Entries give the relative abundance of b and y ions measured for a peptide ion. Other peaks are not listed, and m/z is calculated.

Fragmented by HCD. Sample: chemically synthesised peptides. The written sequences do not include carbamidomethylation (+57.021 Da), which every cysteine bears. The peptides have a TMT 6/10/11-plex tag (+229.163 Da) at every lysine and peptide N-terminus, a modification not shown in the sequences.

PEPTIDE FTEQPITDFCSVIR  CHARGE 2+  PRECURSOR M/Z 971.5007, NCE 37
781.403;100% <y6>, 735.387;82% <b4>, 1207.614;62% <y10>, 607.329;59% <b3>, 377.239;43% <b1>, 175.119;41% <y1>
478.286;25% <b2>, 1161.599;23% <b8>, 945.524;16% <b6>, 1565.763;15% <y13>, 1335.673;13% <y11>, 997.477;12% <y8>
896.429;9% <y7>, 1464.715;9% <y12>, 474.303;8% <y4>, 832.440;7% <b5>, 288.203;6% <y2>, 634.334;6% <y5>
1046.572;6% <b7>, 1110.561;6% <y9>, 387.271;5% <y3>, 1308.667;4% <b9>, 1767.882;4% <b13>, 1468.698;2% <b10>
1555.730;2% <b11>

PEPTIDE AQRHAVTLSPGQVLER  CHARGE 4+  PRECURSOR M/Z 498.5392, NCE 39
497.293;100% <b7^2+>, 597.351;79% <b9^2+>, 417.246;72% <y3>, 516.314;70% <y4>, 175.119;62% <y1>, 553.835;58% <b8^2+>
701.394;56% <y6>, 446.769;44% <b6^2+>, 397.235;27% <b5^2+>, 798.447;26% <y7>, 644.373;25% <y5>, 399.727;23% <y7^2+>
674.388;21% <b11^2+>, 304.162;19% <y2>, 738.418;14% <b12^2+>, 361.717;9% <b4^2+>, 606.346;8% <b15^3+>, 398.570;6% <b9^3+>
301.207;5% <b1>, 585.367;5% <b3>, 209.126;3% <y3^2+>, 293.187;3% <b3^2+>, 564.316;3% <y15^3+>, 265.159;2% <b5^3+>
430.921;2% <b10^3+>

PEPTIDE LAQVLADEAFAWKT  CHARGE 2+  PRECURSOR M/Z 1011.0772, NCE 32
343.254;100% <b1>, 542.350;88% <b3>, 641.418;80% <b4>, 951.548;72% <b13^2+>, 754.502;68% <b5>, 477.323;56% <y2>
940.567;56% <b7>, 414.291;48% <b2>, 663.403;44% <y3>, 1081.588;44% <y7>, 825.540;40% <b6>, 734.440;32% <y4>
1380.736;32% <y10>, 881.508;28% <y5>, 1267.652;28% <y9>, 952.545;24% <y6>, 1069.609;24% <b8>, 1140.646;24% <b9>
1287.715;24% <b10>, 1196.615;20% <y8>, 1358.752;20% <b11>

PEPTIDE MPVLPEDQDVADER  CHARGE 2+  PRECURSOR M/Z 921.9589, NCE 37
304.162;100% <y2>, 361.211;67% <b1>, 589.294;33% <y5>, 557.332;30% <b3>, 175.119;28% <y1>, 670.416;25% <b4>
832.380;21% <y7>, 1173.502;18% <y10>, 1482.707;15% <y13>, 458.263;12% <b2>, 947.406;6% <y8>, 490.226;5% <y4>
419.188;4% <y3>, 1286.586;4% <y11>, 704.321;3% <y6>, 1011.538;3% <b7>, 896.511;2% <b6>, 1076.449;2% <y9>
1254.624;2% <b9>, 1385.654;2% <y12>

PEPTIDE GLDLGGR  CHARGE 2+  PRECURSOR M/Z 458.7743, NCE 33
402.246;100% <y4>, 515.303;90% <b3>, 175.119;15% <y1>, 685.408;9% <b5>, 742.430;9% <b6>, 628.387;8% <b4>
400.276;5% <b2>, 287.192;4% <b1>, 517.273;3% <y5>, 289.162;2% <y3>, 232.140;1% <y2>, 630.357;1% <y6>

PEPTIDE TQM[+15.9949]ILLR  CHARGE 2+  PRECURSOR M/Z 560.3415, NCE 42
175.119;100% <y1>, 459.276;31% <b2>, 331.218;18% <b1>, 606.312;16% <b3>, 719.396;10% <b4>, 288.203;9% <y2>
514.371;8% <y4>, 401.287;5% <y3>, 832.480;4% <b5>

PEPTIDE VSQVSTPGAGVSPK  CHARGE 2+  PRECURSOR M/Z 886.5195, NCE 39
473.328;100% <y2>, 544.329;57% <b3>, 941.562;51% <y8>, 560.361;42% <y3>, 643.398;37% <b4>, 730.430;36% <b5>
329.239;35% <b1>, 831.477;35% <b6>, 376.276;21% <y1>, 416.271;21% <b2>, 716.450;15% <y5>, 1129.641;12% <y10>
1113.610;8% <b10>, 1212.679;8% <b11>, 844.509;6% <y7>, 1056.589;6% <b9>, 1299.711;6% <b12>, 659.429;5% <y4>
985.552;5% <b8>, 1042.609;5% <y9>, 1228.710;5% <y11>, 1443.800;4% <y13>, 471.285;2% <y8^2+>

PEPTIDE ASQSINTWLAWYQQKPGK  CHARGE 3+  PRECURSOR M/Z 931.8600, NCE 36
932.038;100% <y11^2+>, 530.350;26% <y3>, 376.276;9% <y1>, 1301.705;8% <b10>, 830.457;7% <b6>, 603.330;6% <b4>
716.414;6% <b5>, 1230.668;6% <b9>, 746.937;5% <y8^2+>, 1117.584;5% <b8>, 1306.788;5% <y7>, 301.207;4% <b1>
653.898;4% <y7^2+>, 782.456;4% <y9^2+>, 1132.615;4% <b15^2+>, 1143.725;4% <y6>, 516.298;3% <b3>, 572.366;3% <y6^2+>
1015.666;3% <y5>, 388.239;2% <b2>, 433.297;2% <y2>, 444.308;2% <y4^2+>, 508.337;2% <y5^2+>, 838.998;2% <y10^2+>
1487.784;2% <b11>, 1492.868;2% <y8>, 1563.905;2% <y9>, 1039.583;1% <y13^2+>

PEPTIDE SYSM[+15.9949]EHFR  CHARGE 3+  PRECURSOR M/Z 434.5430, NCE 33
459.246;100% <y3>, 322.187;91% <y2>, 567.298;79% <b3>, 175.119;71% <y1>, 480.266;68% <b2>, 230.127;66% <y3^2+>
588.289;57% <y4>, 317.202;34% <b1>, 714.333;16% <b4>, 843.376;15% <b5>, 294.648;11% <y4^2+>, 411.682;11% <y6^2+>
368.166;8% <y5^2+>

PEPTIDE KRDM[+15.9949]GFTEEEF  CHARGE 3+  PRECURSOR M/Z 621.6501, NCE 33
166.086;100% <y1>, 784.911;38% <b9^2+>, 720.389;29% <b8^2+>, 429.782;21% <b3^2+>, 849.432;15% <b10^2+>, 655.868;7% <b7^2+>
605.344;5% <b6^2+>, 295.129;4% <y2>, 372.268;2% <b2^2+>, 858.556;2% <b3>, 294.218;1% <b1^2+>, 531.810;1% <b5^2+>
587.428;1% <b1>

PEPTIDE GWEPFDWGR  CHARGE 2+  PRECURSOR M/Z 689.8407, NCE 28
418.220;100% <y3>, 961.462;64% <b6>, 602.314;27% <b3>, 777.368;17% <y6>, 175.119;7% <y1>, 287.192;7% <b1>
473.271;5% <b2>, 846.435;3% <b5>, 1092.490;3% <y8>, 1204.562;3% <b8>, 906.410;2% <y7>, 1147.541;2% <b7>
232.140;1% <y2>